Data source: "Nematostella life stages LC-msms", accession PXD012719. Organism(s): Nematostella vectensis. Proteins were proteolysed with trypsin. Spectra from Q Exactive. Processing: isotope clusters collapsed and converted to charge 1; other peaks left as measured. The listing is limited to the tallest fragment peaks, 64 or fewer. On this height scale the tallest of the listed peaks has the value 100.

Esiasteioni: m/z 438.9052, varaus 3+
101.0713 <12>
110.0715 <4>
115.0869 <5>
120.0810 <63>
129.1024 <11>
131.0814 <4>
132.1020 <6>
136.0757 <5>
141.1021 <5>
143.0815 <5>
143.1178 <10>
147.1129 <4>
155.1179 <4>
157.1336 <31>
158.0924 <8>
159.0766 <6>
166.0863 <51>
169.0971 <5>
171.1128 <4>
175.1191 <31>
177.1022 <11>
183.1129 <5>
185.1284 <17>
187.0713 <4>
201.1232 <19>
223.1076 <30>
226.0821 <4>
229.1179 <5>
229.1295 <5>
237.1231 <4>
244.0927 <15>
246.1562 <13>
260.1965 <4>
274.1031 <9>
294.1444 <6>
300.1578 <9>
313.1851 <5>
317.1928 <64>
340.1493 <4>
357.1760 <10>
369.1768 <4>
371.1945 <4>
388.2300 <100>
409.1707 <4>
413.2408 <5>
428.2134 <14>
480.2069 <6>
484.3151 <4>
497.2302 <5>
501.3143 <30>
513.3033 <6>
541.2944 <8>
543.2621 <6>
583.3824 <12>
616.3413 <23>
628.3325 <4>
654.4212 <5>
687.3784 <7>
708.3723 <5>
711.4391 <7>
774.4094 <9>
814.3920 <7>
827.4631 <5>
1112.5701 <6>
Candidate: ALQDLSADLAAAR, probability 99%
PTMs: none
Formula: C55H95N17O20
Calculated mass: 1313.6939 Da
Error: -0.1 ppm
Bonds covered: 11 of 12
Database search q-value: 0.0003
Observed mass: 1313.694 Da
Peaks accounted for: 101.0713 (immonium Q), 115.0869 (int. AA-CO), 131.0814 (int. SA-CO), 143.0815 (int. AA), 157.1336 (a_2), 158.0924 (y_1-NH3), 159.0766 (int. SA), 175.1191 (y_1), 183.1129 (int. LS-H2O), 185.1284 (b_2), 187.0713 (int. AD), 201.1232 (int. LS), 229.1179 (int. DL), 229.1295 (y_2-NH3), 244.0927 (int. QD), 246.1562 (y_2), 274.1031 (int. SAD), 300.1578 (y_6-NH3++), 313.1851 (b_3), 317.1928 (y_3), 357.1760 (int. LQD), 371.1945 (int. ADLA), 388.2300 (y_4), 428.2134 (b_4), 501.3143 (y_5), 513.3033 (a_5), 541.2944 (b_5), 616.3413 (y_6), 628.3325 (b_6), 687.3784 (y_7), 774.4094 (y_8), 814.3920 (b_8), 1112.5701 (y_11-H2O)